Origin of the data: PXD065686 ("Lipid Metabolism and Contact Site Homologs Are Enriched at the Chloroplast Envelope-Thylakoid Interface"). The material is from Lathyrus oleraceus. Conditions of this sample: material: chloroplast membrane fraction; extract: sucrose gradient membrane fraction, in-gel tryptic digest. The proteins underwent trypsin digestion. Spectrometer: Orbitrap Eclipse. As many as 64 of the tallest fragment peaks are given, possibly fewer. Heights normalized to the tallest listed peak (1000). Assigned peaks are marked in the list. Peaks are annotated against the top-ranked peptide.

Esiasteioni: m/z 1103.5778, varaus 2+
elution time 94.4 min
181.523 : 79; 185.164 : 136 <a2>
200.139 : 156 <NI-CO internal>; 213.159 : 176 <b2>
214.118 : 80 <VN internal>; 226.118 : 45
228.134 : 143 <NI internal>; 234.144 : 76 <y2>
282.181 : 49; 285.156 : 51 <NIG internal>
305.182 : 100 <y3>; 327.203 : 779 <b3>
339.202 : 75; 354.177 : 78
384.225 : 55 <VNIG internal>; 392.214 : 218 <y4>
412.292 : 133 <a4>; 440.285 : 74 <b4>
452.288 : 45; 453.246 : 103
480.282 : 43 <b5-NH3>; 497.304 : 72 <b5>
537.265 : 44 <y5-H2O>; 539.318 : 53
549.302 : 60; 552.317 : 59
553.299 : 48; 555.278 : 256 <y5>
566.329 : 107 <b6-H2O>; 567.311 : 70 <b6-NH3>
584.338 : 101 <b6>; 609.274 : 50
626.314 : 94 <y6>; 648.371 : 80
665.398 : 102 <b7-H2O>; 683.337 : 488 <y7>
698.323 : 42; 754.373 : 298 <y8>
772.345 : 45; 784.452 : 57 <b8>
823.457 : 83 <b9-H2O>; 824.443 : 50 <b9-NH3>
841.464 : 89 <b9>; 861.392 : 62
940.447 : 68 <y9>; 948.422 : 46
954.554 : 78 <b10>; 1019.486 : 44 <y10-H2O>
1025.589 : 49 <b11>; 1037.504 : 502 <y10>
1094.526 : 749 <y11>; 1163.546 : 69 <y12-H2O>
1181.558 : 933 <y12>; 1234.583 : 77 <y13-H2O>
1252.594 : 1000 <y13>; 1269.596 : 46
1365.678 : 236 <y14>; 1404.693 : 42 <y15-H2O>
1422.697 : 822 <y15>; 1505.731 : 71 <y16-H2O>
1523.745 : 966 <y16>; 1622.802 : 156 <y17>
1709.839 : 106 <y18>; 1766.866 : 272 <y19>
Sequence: IVNIGSVTGLASGPWAGAYSASK, probability 0.99
Formula: C99H156N26O31; Monoisotopic mass: 2205.1430 Da; Precursor error: -0.9 ppm; Share of listed intensity explained: 91%; Bond coverage: 20 of 22; Protein: Ketoreductase domain-containing protein (KIW84_052652, A0A9D5AHQ7); Location: 139-161; Residues the ladder does not order: I1-V2, S22-K23